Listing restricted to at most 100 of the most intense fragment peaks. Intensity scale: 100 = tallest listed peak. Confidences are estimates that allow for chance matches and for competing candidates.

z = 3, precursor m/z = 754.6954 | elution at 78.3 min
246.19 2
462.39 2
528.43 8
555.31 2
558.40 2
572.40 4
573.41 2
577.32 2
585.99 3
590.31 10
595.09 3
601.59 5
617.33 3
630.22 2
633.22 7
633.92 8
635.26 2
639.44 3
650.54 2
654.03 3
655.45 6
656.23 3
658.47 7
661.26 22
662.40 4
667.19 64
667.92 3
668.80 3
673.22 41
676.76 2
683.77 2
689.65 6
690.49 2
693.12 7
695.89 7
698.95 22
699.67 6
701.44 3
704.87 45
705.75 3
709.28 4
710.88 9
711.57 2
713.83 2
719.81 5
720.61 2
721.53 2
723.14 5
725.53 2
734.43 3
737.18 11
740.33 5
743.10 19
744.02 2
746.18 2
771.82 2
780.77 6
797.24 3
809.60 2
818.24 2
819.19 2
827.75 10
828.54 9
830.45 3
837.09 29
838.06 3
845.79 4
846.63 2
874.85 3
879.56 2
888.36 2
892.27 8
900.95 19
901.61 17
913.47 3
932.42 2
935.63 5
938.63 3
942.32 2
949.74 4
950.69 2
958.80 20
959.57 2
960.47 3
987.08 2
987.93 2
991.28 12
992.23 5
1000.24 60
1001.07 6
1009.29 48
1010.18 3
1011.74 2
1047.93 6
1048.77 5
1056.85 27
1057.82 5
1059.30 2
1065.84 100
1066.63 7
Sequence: EEKTEDINQTKQDIQDTLN 99%
Molecular formula: C92H152N26O40
Theoretical neutral mass: 2261.0659 Da
Share of listed intensity explained: 42%
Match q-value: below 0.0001
Marked peaks:
- 1065.84: b18(2+)
- 1000.24: b17-H2O(2+)
- 1009.29: b17(2+)
- 673.22: b17(3+)
- 837.09: b14(2+)
- 1056.85: b18-H2O(2+) or b18-NH3(2+)
- 958.80: b16(2+)
- 900.95: b15(2+)
- 590.31: y5
- 710.88: b18(3+)
- 617.33: b5

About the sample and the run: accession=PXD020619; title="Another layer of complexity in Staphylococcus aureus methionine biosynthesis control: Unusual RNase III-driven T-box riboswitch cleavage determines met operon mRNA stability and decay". Species of origin: Staphylococcus aureus subsp. aureus str. Newman. Peptides were produced with trypsin as the protease. Fragment ions were generated by CID. Fragment tolerance: 0.5 m/z.